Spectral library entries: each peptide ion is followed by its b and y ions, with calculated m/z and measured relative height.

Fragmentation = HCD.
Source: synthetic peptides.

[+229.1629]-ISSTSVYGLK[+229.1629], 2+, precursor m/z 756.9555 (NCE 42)
343.254 699 b_1
376.276 999 y_1
430.286 410 b_2
489.360 240 y_2
517.318 270 b_3
546.381 589 y_3
618.366 360 b_4
705.398 789 b_5
709.445 539 y_4
804.466 340 b_6
808.513 120 y_5
895.545 110 y_6
967.530 180 b_7
996.593 50 y_7
1024.551 170 b_8
1083.625 60 y_8
1137.635 50 b_9
1170.657 130 y_9

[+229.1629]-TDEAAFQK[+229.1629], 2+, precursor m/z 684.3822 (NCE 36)
331.218 300 b_1
376.276 709 y_1
446.245 999 b_2
504.334 509 y_2
575.287 579 b_3
646.325 579 b_4
651.403 629 y_3
717.362 749 b_5
722.440 440 y_4
793.477 480 y_5
864.430 619 b_6
922.520 669 y_6
992.489 420 b_7
1037.547 380 y_7

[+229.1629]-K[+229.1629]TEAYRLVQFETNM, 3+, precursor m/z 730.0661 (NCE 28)
150.058 291 y_1
264.101 545 y_2
294.218 91 b_1++
365.149 309 y_3
409.263 145 b_3++
444.781 55 b_4++
494.192 55 y_4
526.313 36 b_5++
604.364 91 b_6++
641.260 36 y_5
660.906 55 b_7++
710.440 309 b_8++
769.319 36 y_6
774.469 491 b_9++
848.003 327 b_10++
912.525 999 b_11++
963.048 636 b_12++
1020.070 509 b_13++

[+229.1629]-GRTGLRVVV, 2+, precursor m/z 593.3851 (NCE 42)
118.086 89 y_1
217.155 214 y_2
287.192 125 b_1
435.777 999 b_6++
443.293 161 b_2
450.293 89 y_8++
472.324 107 y_4
485.311 303 b_7++
534.846 518 b_8++
601.362 54 b_4
642.430 143 y_6
714.446 161 b_5
743.477 232 y_7
870.547 36 b_6

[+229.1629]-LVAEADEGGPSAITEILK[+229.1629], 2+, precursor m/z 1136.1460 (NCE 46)
343.254 999 b_1
376.276 380 y_1
442.323 619 b_2
489.360 210 y_2
513.360 360 b_3
602.444 70 y_3
642.402 370 b_4
713.440 100 b_5
731.486 40 y_4
828.466 300 b_6
832.534 40 y_5
957.509 80 b_7
1014.531 80 b_8
1071.552 120 b_9
1255.637 20 b_11

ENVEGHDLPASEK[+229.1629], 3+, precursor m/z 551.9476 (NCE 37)
244.093 170 b_2
376.276 759 y_1
380.724 120 y_5++
505.318 400 y_2
563.309 30 y_8++
592.350 999 y_3
656.341 50 y_10++
663.387 430 y_4
760.440 519 y_5
781.311 160 b_7
873.524 50 y_6
894.395 160 b_8
988.551 40 y_7
1062.485 30 b_10

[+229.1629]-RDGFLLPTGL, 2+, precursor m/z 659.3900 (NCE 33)
132.102 30 y_1
189.123 70 y_2
290.171 160 y_3
386.271 30 b_1
387.224 999 y_4
409.740 190 b_5++
466.282 589 b_6++
500.308 90 y_5
501.298 120 b_2
514.808 290 b_7++
558.320 10 b_3
565.332 330 b_8++
593.843 250 b_9++
705.388 40 b_4
817.482 30 y_8
818.472 210 b_5
931.556 619 b_6
1129.657 20 b_8

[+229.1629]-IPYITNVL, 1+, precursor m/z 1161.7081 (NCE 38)
231.170 30 y_2
343.254 999 b_1
440.307 120 b_2
603.370 260 b_3
716.454 80 b_4
817.502 40 b_5
931.545 50 b_6

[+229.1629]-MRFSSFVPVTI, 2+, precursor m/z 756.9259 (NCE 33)
132.102 60 y_1
233.150 649 y_2
332.218 30 y_3
361.211 20 b_1
419.726 30 b_5++
429.271 529 y_4
493.260 270 b_6++
517.312 20 b_2
528.339 20 y_5
542.794 999 b_7++
591.321 879 b_8++
640.855 869 b_9++
691.379 450 b_10++
838.444 30 b_5
985.513 210 b_6
1084.581 969 b_7
1280.702 170 b_9

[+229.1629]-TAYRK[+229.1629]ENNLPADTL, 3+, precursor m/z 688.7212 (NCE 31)
132.102 167 y_1
233.150 500 y_2
331.218 167 b_1
516.266 666 y_5
604.364 333 b_6++
661.385 333 b_7++
718.407 666 b_8++
774.949 832 b_9++
858.994 333 b_11++
916.507 999 b_12++
967.031 167 b_13++